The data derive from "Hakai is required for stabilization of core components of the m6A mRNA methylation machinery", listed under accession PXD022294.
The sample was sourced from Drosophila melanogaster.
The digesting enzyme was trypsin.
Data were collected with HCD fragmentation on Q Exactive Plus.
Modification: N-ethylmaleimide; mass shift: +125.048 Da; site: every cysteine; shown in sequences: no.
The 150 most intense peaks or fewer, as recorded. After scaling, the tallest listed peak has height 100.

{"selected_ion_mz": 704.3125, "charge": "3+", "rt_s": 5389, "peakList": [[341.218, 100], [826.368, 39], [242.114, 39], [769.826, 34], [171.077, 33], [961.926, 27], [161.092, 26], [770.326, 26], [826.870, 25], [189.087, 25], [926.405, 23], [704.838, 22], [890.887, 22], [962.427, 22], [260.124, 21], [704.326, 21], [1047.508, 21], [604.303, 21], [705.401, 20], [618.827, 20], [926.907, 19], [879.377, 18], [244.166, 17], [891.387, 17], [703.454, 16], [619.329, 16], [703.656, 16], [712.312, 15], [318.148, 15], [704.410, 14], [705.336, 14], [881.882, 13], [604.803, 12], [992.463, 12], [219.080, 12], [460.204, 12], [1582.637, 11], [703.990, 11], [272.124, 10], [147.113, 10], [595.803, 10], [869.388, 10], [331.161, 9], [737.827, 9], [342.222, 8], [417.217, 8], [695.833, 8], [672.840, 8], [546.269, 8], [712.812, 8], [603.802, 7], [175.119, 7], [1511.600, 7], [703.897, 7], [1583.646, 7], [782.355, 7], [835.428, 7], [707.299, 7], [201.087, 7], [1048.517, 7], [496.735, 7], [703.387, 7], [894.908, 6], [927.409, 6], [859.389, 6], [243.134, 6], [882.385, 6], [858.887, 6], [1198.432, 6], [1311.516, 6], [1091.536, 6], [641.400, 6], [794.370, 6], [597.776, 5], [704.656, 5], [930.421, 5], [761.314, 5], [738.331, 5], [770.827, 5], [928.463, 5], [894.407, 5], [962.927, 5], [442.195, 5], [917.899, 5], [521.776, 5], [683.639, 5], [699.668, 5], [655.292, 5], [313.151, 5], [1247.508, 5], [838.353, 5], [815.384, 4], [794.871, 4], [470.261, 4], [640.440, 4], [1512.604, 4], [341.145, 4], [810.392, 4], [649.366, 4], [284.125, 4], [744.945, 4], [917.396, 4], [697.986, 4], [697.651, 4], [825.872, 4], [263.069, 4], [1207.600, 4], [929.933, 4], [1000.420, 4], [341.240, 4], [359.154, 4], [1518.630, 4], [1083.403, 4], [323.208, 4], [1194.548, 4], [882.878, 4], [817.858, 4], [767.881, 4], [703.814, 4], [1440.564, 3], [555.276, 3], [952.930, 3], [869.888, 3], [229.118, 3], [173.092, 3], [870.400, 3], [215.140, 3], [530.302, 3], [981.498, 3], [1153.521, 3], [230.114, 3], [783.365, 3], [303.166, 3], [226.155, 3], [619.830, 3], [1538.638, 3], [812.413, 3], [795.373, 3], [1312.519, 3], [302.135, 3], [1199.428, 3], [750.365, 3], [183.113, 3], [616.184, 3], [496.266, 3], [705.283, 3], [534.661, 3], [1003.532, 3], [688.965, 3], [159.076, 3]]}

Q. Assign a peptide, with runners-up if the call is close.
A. TSAAEIDNDM(+15.99)PDHDLEPPK (confidence 99%)

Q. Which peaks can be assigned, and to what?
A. [(147.113, "y1+"), (159.076, "internal-SA"), (161.092, "a2+"), (171.077, "b2-H2O+"), (173.092, "internal-AE-CO"), (189.087, "b2+"), (201.087, "internal-AE"), (215.140, "internal-EI-CO"), (226.155, "y2-H2O+"), (229.118, "internal-ID"), (230.114, "internal-SAA"), (242.114, "b3-H2O+"), (243.134, "internal-EI"), (244.166, "y2+"), (260.124, "b3+"), (263.069, "internal-DM(+15.99)"), (272.124, "internal-AAE"), (303.166, "a4+"), (313.151, "b4-H2O+"), (323.208, "y3-H2O+"), (331.161, "b4+"), (341.218, "y3+"), (342.222, "y3+ iso1"), (359.154, "internal-SAAE"), (442.195, "b5-H2O+"), (460.204, "b5+"), (470.261, "y4+"), (555.276, "b6-H2O+"), (597.776, "y10++"), (655.292, "y11++"), (707.299, "internal-PDHDLE"), (712.312, "y12++"), (712.812, "y12++ iso1"), (737.827, "y13-CH4SO++"), (738.331, "y13-CH4SO++ iso1"), (761.314, "y13-NH3++"), (769.826, "y13++"), (770.326, "y13++ iso1"), (770.827, "y13++ iso2"), (794.370, "y14-CH4SO++"), (794.871, "y14-CH4SO++ iso1"), (795.373, "y14-CH4SO++ iso2"), (817.858, "y14-NH3++"), (826.368, "y14++"), (826.870, "y14++ iso1"), (835.428, "y7+"), (858.887, "y15-CH4SO++"), (859.389, "y15-CH4SO++ iso1"), (881.882, "y15-H2O++"), (882.385, "y15-H2O++ iso1"), (890.887, "y15++"), (891.387, "y15++ iso1"), (894.407, "y16-CH4SO++"), (894.908, "y16-CH4SO++ iso1"), (926.405, "y16++"), (926.907, "y16++ iso1"), (927.409, "y16++ iso2"), (929.933, "y17-CH4SO++"), (961.926, "y17++"), (962.427, "y17++ iso1"), (962.927, "y17++ iso2"), (1000.420, "b10-CH4SO+"), (1047.508, "y9+"), (1048.517, "y9+ iso1"), (1194.548, "y10+"), (1538.638, "y13+")]

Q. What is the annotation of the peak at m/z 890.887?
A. It is y15++ at m/z 890.887: the last 15 residues (EIDNDMPDHDLEPPK), charge 2+.

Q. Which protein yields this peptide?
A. E3 ubiquitin-protein ligase hyd (hyd, P51592), residues 1361 to 1379.

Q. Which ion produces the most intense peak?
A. m/z 341.218: y3+, the last 3 residues (PPK), charge 1+.